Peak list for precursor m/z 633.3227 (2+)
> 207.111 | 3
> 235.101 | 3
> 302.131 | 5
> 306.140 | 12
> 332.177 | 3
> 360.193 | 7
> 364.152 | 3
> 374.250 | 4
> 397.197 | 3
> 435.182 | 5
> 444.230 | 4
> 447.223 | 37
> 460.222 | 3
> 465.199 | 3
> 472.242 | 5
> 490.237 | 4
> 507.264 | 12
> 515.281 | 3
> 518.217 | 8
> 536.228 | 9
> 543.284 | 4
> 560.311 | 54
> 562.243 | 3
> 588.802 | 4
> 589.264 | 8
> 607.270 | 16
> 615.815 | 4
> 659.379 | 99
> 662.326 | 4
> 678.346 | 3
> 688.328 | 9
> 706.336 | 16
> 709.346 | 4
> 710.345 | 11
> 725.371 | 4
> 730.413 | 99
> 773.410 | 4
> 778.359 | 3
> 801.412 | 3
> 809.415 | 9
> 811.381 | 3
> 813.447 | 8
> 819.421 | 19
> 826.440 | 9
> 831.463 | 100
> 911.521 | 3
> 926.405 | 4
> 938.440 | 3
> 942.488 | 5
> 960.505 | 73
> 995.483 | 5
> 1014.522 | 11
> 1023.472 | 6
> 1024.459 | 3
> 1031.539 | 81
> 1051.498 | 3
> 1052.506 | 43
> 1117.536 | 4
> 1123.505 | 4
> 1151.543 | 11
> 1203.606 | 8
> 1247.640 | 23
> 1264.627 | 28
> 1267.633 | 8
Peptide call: AYAETAVLSANR - 0.99
Modifications: none
Elemental formula: C54H88N16O19
Mass error: -8.1 ppm
Intensity explained: 74%
Bond coverage: 8 of 11
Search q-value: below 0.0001
Measured neutral mass: 1264.631 Da
Order not shown by the fragments: A1-Y2, A10-R12
Fragment assignments: y8 at 831.463 | y6 at 659.379 | y7 at 730.413 | y10 at 1031.539 | y9 at 960.505 | y5 at 560.311 | y4 at 447.223 | b8 at 819.421 | b7 at 706.336 | b6 at 607.270 | b3 at 306.140 | y10-H2O²⁺ at 507.264 | y10-NH3 at 1014.522 | b5 at 536.228 | b7-H2O at 688.328 | b5-H2O at 518.217 | y8-H2O at 813.447 | b6-H2O at 589.264 | y3 at 360.193 | internal-AET at 302.131 | b4 at 435.182 | y9-H2O at 942.488 | y9-NH3²⁺ at 472.242 | y11-H2O²⁺ at 588.802 | y5-NH3 at 543.284 | b8-H2O at 801.412 | a2 at 207.111

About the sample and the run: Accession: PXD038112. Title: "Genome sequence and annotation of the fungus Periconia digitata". The sample comes from Periconia digitata. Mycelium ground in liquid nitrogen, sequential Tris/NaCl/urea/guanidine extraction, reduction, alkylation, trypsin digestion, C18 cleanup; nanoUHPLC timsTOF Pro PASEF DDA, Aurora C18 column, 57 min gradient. Sample conditions: strain: Y3 (CNCM I-4278); material: mycelium. The protease used was trypsin. Analysis was carried out on timsTOF Pro.